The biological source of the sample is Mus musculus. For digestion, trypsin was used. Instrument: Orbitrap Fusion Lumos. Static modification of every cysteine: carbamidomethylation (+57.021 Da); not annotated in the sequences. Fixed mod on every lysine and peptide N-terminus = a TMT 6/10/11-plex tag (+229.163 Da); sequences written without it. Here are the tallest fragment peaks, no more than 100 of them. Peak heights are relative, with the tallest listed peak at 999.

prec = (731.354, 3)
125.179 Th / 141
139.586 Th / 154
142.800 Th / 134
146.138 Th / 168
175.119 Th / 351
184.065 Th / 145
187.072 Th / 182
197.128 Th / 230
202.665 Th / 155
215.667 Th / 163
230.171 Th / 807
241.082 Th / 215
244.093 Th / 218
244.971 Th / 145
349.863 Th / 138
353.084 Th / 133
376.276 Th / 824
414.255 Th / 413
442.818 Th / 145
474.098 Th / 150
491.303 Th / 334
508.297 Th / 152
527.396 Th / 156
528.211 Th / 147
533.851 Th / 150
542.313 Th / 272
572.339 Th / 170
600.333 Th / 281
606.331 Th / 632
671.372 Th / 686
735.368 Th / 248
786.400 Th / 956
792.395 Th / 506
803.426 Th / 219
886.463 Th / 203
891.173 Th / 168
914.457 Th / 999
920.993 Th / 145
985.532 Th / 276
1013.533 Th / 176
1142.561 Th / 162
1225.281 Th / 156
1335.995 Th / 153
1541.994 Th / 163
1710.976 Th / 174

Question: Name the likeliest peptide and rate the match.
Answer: PSWADQVEEEGEDDK 99%

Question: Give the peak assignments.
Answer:
376.276 → y1
491.303 → y2
606.331 → y3
735.368 → y4
792.395 → y5
414.255 → b2
600.333 → b3
671.372 → b4
786.400 → b5
914.457 → b6
1013.533 → b7
1142.561 → b8
572.339 → a3
886.463 → a6
985.532 → a7
187.072 → int AD
244.093 → int DQ
230.171 → cleaved tag

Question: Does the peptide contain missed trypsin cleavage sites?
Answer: Zero missed sites.